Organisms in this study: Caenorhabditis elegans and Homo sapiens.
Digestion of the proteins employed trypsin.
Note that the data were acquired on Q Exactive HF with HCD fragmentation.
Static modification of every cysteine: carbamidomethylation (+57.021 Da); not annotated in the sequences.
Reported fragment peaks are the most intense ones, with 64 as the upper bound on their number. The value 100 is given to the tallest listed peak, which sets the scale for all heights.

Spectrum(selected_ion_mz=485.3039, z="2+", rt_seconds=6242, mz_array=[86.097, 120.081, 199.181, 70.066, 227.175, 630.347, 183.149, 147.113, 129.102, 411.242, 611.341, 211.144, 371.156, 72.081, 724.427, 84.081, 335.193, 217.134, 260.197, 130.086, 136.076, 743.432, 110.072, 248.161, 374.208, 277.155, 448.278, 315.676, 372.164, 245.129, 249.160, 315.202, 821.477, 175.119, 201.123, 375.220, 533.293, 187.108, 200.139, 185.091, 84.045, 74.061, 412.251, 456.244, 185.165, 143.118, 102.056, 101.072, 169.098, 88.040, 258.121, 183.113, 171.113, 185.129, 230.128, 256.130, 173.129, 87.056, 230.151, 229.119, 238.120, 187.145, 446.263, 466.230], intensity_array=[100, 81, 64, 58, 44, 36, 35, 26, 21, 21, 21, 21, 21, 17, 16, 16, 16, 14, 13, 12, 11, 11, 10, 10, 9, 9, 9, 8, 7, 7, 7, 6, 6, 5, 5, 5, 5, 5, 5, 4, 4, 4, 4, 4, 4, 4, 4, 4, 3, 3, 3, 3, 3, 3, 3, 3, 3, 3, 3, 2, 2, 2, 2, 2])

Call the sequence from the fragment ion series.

The precursor's neutral mass is 968.593 Da, given m/z 485.3039 and charge 2+.

Starting from water plus a proton (19.018), the y series reads from the C-terminus:
y1 147.113: +128.095 = K
y2 260.197: +113.084 = L/I
y3 375.220: +115.023 = D
y4 446.263: +71.043 = A
y5 533.293: +87.030 = S
y6 630.347: +97.054 = P
y7 743.432: +113.085 = L/I
MH+ minus the last y ion: 226.17 = perhaps L/I + L/I

Together the steps give {226.17}LPSADLK, with each open stretch written as its mass. Mass does not tell L from I, so L stands for either.

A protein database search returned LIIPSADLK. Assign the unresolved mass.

The gap of 226.17 is LI, calculated 226.168.
Whole peptide: calculated 968.591 Da, measured 968.593.

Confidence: 0.99
Fragment assignments: 70.07 is imm P, 84.08 is imm K-NH3, 86.10 is imm L/I, 88.04 is imm D, 129.10 is y1-H2O, 130.09 is y1-NH3, 147.11 is y1, 183.15 is internal IP-CO, 185.09 is internal PS, 199.18 is a2, 201.12 is internal DL-CO, 211.14 is internal IP, 227.18 is b2, 229.12 is internal DL, 238.12 is internal PSA-H2O, 256.13 is internal PSA, 260.20 is y2, 315.68 is y6++, 371.16 is internal PSAD, 375.22 is y3, 446.26 is y4, 533.29 is y5, 630.35 is y6, 743.43 is y7